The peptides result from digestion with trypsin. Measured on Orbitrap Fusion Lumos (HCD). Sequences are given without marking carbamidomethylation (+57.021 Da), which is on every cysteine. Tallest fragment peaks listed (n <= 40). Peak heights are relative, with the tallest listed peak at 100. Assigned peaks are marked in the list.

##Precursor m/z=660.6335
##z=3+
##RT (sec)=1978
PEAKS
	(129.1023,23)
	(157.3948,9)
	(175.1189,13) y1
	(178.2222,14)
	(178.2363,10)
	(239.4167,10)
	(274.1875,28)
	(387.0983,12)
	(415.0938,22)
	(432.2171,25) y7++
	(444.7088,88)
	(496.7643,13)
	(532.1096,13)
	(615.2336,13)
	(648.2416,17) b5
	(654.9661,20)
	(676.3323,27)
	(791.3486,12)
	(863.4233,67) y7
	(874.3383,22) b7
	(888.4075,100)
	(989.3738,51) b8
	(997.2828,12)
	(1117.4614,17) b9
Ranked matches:
1. REDCSPEDKPYIDEAR | probable
Mods: only the fixed ones